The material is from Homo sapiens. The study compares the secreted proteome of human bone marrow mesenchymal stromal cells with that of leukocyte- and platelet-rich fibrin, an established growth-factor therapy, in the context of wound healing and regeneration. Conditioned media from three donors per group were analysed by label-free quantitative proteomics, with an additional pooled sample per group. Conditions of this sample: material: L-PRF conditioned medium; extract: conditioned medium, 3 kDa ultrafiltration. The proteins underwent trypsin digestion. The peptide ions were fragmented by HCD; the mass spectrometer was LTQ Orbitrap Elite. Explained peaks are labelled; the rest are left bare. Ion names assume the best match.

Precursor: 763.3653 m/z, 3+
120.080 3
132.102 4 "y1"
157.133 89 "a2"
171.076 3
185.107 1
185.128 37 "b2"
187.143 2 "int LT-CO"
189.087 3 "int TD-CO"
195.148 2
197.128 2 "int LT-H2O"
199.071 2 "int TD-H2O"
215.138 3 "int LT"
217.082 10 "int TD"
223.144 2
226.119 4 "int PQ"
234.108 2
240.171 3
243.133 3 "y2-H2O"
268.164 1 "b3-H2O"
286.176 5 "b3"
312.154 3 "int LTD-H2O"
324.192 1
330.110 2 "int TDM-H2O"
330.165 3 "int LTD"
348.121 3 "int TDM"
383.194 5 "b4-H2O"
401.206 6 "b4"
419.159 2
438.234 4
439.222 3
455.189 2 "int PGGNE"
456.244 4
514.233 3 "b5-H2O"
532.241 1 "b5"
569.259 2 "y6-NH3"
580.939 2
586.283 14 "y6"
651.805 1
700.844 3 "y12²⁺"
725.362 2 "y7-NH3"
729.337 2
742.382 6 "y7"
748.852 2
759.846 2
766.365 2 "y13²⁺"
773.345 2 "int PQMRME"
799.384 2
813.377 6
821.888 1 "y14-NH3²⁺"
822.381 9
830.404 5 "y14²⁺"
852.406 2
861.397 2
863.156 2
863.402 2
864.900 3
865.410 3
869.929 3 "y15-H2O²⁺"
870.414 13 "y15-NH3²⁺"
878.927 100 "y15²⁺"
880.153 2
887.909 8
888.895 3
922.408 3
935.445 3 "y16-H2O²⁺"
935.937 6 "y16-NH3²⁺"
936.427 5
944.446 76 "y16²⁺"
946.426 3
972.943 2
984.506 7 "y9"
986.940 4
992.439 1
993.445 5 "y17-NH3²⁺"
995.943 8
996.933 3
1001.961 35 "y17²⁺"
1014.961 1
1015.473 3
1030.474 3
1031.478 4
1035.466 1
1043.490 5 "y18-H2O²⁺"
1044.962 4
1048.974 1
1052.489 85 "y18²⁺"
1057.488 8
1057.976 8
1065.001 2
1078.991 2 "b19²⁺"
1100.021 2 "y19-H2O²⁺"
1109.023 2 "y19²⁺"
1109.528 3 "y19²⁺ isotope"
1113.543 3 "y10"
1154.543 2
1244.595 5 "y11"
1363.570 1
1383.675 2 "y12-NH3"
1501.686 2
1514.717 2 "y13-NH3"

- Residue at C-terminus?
  L/I = leucine or isoleucine.

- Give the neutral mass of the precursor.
  Taking the proton mass 1.00728 off the m/z and then multiplying by 3 gives 2287.074 Da.

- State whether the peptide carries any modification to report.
  No, there is none to report.

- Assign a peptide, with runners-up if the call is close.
  ALTDMPQMRMELERPGGNEI, firm, 99%

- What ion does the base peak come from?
  Ion y15²⁺ is the peak at m/z 878.927: the last 15 residues (PQMRMELERPGGNEI), charge 2+.

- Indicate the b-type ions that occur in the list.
  b2, b3, b4, b5 and b19.

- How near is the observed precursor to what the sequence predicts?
  Compared with the calculated m/z (763.3659), the error amounts to -0.8 ppm.

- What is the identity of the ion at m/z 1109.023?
  m/z 1109.023: y19²⁺, the last 19 residues (LTDMPQMRMELERPGGNEI), charge 2+.